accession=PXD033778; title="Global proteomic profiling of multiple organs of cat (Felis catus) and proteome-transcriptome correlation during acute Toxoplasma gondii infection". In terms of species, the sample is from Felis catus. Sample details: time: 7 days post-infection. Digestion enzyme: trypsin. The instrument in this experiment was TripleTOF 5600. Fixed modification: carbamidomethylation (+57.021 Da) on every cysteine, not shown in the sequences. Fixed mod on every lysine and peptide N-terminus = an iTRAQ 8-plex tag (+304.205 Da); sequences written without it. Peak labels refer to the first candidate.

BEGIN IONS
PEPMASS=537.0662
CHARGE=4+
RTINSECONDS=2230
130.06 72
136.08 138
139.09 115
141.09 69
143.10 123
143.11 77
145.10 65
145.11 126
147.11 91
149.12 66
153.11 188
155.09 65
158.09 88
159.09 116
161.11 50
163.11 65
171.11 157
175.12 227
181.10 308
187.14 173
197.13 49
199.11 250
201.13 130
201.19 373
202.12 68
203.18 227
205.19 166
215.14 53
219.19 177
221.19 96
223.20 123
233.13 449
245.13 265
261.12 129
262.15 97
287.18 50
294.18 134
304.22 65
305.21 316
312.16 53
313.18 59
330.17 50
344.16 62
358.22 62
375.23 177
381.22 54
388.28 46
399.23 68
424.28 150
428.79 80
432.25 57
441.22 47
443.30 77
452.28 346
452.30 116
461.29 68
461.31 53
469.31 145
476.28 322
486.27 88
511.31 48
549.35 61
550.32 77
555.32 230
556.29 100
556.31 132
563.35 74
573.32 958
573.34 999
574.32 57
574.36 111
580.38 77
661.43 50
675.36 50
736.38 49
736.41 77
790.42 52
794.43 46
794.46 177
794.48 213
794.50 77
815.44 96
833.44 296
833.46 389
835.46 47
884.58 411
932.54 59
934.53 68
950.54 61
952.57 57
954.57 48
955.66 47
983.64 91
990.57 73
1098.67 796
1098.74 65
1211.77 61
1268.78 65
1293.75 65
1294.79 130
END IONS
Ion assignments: 136.08 imm(Y), 158.09 y1-NH3, 175.12 y1, 245.13 y2-NH3, 262.15 y2, 287.18 y5^2+, 305.21 intact tag, 312.16 internal DLT-H2O, 330.17 internal DLT, 375.23 y3, 399.23 internal PTIS, 424.28 a1, 452.28 b1, 476.28 y4, 555.32 y5-H2O, 556.31 y5-NH3, 573.34 y5, 736.41 y6, 815.44 y7-H2O, 833.46 y7, 884.58 b2, 955.66 a3, 983.64 b3, 1098.67 b4, 1211.77 b5, 1294.79 b6-H2O
Best match: FKVDLTPYPTISR
Reliability: 0.99
Modified residues: only the fixed ones; Error: -4.6 ppm; Bond coverage: 12 of 12; Protein: maleylacetoacetate isomerase (GSTZ1, A0ABI7ZPM4); Residues: 183-195; Taxon: Felis catus; Measured neutral mass: 2144.236 Da; Order not fixed by the main ion series: none